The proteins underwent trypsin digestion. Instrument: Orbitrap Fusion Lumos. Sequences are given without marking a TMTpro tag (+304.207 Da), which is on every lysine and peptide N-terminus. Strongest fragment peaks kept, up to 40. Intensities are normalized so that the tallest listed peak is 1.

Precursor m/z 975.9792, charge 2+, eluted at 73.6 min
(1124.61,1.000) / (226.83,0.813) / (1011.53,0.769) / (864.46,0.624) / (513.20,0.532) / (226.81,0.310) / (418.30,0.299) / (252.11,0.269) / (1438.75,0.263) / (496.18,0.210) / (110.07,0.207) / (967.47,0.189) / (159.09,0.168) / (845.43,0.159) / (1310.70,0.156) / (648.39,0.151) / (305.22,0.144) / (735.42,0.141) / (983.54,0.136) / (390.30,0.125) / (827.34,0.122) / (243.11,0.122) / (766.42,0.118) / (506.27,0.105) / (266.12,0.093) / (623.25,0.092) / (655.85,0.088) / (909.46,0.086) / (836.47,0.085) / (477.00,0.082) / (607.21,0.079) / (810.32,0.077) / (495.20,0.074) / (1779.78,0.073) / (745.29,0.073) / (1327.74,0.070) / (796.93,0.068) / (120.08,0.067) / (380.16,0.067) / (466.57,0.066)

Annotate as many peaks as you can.
y_4 513.20, y_6 +WQ 827.34, b_1 +I 418.30, b_3 +TE 648.39, b_4 +S 735.42, b_5 +E 864.46, b_6 +F 1011.53, b_7 +L 1124.61, b_8 +W 1310.70, b_9 +Q 1438.75, b_11++ +HN 845.43, b_12++ +Q 909.46, y_4-H2O 495.20, y_4-NH3 496.18, y_5-H2O 623.25, y_6-NH3 810.32, a_1 390.30, a_5 836.47, a_6 983.54, precursor-NH3++ 967.47, internal NQ 243.11, internal HN 252.11, internal QH 266.12, immonium H 110.07, immonium F 120.08, immonium W 159.09, cleaved tag 305.22

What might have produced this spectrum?
#1 ITESEFLWQHNQD (99%)

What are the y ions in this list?
y4 and y6.